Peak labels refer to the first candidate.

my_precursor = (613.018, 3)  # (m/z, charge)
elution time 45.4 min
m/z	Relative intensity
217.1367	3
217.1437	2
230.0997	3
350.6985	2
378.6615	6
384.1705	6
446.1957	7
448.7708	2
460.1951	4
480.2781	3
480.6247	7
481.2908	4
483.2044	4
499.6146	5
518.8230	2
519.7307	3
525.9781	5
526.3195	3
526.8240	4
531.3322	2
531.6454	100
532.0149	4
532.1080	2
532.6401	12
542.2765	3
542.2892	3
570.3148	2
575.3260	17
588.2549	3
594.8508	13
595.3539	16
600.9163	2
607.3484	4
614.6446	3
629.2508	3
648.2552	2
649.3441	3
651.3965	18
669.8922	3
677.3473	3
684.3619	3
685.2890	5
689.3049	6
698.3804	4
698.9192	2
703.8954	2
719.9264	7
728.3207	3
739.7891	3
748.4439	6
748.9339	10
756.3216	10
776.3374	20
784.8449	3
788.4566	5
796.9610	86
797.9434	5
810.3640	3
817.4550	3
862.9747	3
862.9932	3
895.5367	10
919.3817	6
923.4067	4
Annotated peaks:
y5 531.33
y9 895.54
y10^2+ +R 526.32
y11^2+ +H 594.85
y12^2+ +I 651.40
y13^2+ +H 719.93
y14^2+ +G 748.44
y15^2+ +P 796.96
y15^3+ 531.65
y16^3+ +M 575.33
b6 649.34
b15^2+ 788.46
a2 217.14
p-NH3^3+ 607.35
y11^2+ 13C 595.35
Likeliest peptide: IMPGHIHRPGPIGIVSR
Assignment confidence: near certain
Theoretical neutral mass: 1836.0305 Da
Backbone bonds with an ion: 10 of 16
Precursor neutral mass: 1836.032 Da
Residues whose order the peaks leave open: P9-I12, G13-V15, S16-R17

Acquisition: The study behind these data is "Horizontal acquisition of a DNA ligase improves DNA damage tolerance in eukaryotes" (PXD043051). Source organism: Adineta vaga. The sample was digested using trypsin. Which instrument? timsTOF Pro.